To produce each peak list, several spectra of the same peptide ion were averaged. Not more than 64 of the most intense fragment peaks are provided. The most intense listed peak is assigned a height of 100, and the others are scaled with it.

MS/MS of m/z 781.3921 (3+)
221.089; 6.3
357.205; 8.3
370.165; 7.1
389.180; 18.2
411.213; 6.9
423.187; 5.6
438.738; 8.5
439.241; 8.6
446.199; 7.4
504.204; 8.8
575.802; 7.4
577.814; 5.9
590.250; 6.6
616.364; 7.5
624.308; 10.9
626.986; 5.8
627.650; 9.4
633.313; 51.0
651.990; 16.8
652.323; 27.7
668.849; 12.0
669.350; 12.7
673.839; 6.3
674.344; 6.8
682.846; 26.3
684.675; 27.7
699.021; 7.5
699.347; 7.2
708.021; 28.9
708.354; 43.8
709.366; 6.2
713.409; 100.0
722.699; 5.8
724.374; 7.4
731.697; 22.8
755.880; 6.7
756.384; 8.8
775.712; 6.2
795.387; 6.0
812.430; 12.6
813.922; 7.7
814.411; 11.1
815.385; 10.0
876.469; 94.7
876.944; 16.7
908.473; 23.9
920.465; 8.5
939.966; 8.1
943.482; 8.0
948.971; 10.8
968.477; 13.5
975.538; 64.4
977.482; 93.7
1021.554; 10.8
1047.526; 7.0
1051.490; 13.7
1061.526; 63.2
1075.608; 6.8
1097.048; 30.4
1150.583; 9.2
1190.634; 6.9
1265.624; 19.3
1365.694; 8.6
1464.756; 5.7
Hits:
1) MKEDPTLKPILDEIESGGPAAM - very high
Elemental formula: C101H168N24O35S2
Theoretical neutral mass: 2341.1545 Da
Residues whose order the peaks leave open: M1-E3, P5-L7, P9-E13, P19-A20
Fragment annotation: 221.089 [y2] | 389.180 [b3] | 446.199 [y5] | 504.204 [b4] | 590.250 [y7] | 651.990 [y19+++] | 652.323 [y19+++ iso1] | 682.846 [b12-NH3++] | 755.880 [b13++] | 756.384 [b13++ iso1] | 775.712 [parent-NH3+++] | 812.430 [b14++] | 815.385 [b7] | 876.944 [b15++] | 920.465 [b16++] | 939.966 [b17-H2O++] | 943.482 [b8] | 948.971 [b17++] | 968.477 [b18-H2O++] | 977.482 [b18++] | 1061.526 [b20++] | 1097.048 [b21++]

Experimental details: The sample derives from Zea mays. Ion dissociation was performed by CID.